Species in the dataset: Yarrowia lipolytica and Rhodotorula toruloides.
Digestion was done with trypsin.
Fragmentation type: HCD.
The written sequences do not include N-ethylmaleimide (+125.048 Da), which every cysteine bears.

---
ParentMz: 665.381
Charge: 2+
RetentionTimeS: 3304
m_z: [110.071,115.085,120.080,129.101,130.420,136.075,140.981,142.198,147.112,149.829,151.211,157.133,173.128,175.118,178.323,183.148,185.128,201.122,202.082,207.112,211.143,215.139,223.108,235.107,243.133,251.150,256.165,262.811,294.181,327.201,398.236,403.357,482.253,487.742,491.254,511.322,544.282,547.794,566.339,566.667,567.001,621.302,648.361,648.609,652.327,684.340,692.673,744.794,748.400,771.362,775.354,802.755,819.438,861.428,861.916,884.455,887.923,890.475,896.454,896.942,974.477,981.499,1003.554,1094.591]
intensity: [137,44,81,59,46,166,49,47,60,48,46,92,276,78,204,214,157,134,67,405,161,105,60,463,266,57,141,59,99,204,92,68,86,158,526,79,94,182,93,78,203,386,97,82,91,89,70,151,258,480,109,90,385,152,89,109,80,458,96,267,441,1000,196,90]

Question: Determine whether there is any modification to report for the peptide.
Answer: No, none.

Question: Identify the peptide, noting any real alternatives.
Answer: LAAALAAGNTVVMK 99%

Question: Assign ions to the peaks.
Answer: 129.10 [y1-H2O]; 147.11 [y1]; 157.13 [a2]; 185.13 [b2]; 256.17 [b3]; 327.20 [b4]; 511.32 [b6]; 748.40 [y7]; 819.44 [y8]; 890.48 [y9]; 1003.55 [y10]

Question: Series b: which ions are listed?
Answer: b2, b3, b4 and b6.

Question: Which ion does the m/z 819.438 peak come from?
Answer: It is y8 at m/z 819.438: the last 8 residues (AGNTVVMK), charge 1+.